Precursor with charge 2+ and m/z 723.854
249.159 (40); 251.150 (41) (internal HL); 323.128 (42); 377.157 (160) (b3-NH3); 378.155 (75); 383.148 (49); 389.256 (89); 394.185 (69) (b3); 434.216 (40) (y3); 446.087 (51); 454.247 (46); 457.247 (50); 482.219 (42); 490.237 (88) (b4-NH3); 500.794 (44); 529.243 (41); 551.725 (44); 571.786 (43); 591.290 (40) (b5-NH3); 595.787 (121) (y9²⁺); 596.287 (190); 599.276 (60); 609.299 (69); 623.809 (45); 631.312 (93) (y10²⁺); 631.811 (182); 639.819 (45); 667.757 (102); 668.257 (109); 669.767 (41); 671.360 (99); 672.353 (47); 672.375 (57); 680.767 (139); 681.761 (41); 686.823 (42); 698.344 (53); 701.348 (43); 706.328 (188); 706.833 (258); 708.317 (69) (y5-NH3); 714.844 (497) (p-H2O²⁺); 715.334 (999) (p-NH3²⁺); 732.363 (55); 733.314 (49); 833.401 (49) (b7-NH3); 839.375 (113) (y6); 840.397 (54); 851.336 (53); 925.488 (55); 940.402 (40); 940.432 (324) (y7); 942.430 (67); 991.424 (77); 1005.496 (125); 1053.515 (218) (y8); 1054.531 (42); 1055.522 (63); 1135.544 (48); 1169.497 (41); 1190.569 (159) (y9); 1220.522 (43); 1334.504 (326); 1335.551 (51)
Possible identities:
1) (cam)-QAHLTNQYMQR (confidence 65%)
Observed mass: 1445.693 Da

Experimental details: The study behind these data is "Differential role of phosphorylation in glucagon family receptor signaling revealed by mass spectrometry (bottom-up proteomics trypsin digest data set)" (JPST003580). Material from Homo sapiens was analysed. Conditions of this sample: strain: FreeStyle 293-F; material: cells; treatment: biotinylated GCGR antagonist; dose: 1 µM; time: 10 min. Proteins were cut into peptides with trypsin.